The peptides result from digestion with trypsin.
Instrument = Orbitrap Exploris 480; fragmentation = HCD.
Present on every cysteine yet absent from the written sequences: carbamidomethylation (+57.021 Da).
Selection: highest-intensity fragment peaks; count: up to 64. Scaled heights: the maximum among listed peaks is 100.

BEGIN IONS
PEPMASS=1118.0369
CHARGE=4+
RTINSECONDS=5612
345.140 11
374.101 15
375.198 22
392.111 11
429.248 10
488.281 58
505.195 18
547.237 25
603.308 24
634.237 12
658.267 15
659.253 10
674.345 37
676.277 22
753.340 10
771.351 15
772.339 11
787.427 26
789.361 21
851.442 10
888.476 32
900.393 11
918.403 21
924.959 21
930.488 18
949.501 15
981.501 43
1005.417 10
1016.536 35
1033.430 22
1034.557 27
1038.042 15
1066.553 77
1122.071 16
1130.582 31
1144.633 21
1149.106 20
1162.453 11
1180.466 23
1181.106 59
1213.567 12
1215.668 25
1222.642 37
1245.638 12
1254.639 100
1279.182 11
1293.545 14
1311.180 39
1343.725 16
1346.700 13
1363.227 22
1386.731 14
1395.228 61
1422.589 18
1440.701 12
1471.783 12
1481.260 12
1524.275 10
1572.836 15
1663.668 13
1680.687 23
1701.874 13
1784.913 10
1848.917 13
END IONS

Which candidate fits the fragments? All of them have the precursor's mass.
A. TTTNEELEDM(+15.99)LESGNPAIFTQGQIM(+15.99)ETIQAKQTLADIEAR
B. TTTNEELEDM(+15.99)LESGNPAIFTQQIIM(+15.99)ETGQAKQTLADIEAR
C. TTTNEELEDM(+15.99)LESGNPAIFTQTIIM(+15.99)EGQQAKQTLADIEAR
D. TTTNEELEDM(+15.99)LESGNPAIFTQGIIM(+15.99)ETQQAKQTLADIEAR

D = TTTNEELEDM(+15.99)LESGNPAIFTQGIIM(+15.99)ETQQAKQTLADIEAR.

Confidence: 0.99
Assignments:
375.198 y3
488.281 y4
603.308 y5
674.345 y6
787.427 y7
888.476 y8
1016.536 y9
1144.633 y10
1215.668 y11
1343.725 y12
1471.783 y13
1572.836 y14
1701.874 y15
851.442 y15^2
1848.917 y16
924.959 y16^2
981.501 y17^2
1038.042 y18^2
1066.553 y19^2
1130.582 y20^2
1181.106 y21^2
1254.639 y22^2
1311.180 y23^2
1346.700 y24^2
1395.228 y25^2
930.488 y25^3
1524.275 y28^2
547.237 b5
676.277 b6
789.361 b7
918.403 b8
1033.430 b9
1180.466 b10
1293.545 b11
1422.589 b12
1680.687 b15
1784.913 y16-CH4SO
949.501 y17-CH4SO^2
1034.557 y19-CH4SO^2
1122.071 y20-NH3^2
1149.106 y21-CH4SO^2
1222.642 y22-CH4SO^2
1245.638 y22-H2O^2
1279.182 y23-CH4SO^2
1363.227 y25-CH4SO^2
658.267 b6-H2O
659.253 b6-NH3
771.351 b7-H2O
772.339 b7-NH3
900.393 b8-H2O
1162.453 b10-H2O
1663.668 b15-NH3
345.140 internal-TNE
374.101 internal-EDM(+15.99)-H2O
392.111 internal-EDM(+15.99)
429.248 internal-PAIF
505.195 internal-LEDM(+15.99)